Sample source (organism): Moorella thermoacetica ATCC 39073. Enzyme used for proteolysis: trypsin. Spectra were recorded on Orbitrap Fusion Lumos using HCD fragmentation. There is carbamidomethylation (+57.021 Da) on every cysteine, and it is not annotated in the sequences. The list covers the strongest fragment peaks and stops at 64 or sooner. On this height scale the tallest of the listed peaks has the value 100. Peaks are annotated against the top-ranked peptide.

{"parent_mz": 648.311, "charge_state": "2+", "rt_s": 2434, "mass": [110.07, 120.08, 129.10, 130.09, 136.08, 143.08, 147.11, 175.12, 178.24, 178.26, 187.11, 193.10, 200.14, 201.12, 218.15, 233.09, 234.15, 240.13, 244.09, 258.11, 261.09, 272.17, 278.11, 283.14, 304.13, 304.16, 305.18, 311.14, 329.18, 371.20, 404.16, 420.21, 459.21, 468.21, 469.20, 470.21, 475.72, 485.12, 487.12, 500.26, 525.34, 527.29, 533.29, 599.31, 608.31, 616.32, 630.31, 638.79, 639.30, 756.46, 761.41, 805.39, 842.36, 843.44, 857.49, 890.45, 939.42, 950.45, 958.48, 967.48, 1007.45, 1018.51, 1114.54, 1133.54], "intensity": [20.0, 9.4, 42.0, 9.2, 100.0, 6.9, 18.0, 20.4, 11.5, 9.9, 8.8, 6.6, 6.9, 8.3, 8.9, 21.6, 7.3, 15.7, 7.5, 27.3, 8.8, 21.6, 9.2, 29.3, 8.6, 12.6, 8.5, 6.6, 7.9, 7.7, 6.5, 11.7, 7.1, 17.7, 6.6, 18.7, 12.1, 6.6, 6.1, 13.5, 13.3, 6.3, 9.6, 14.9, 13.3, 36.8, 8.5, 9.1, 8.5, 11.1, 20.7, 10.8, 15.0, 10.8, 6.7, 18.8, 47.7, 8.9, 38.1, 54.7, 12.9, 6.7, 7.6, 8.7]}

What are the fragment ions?
y1 +K (147.11), y2 +S (234.15), y3 +A (305.18), y4 +D (420.21), y5 +I (533.29), y7 +ID (761.41), y8 +E (890.45), y9 +Q (1018.51), b2 +YN (278.11), y1-H2O (129.10), y1-NH3 (130.09), y6-H2O (630.31), y10-H2O (1114.54), b2-NH3 (261.09), p-H2O^2 (639.30), imm Y (136.08)

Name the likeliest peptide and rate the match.
YNQEIDIDASK, 99%

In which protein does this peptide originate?
3-isopropylmalate dehydratase large subunit (leuC, Q2RG98), residues 257 to 267; it is shared, with other genes numbering 1.

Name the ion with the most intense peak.
The ion at m/z 136.08 is imm Y, corresponding to the immonium ion of tyrosine.

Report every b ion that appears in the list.
b2.

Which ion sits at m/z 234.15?
It is y2 at m/z 234.15: the last 2 residues (SK), charge 1+.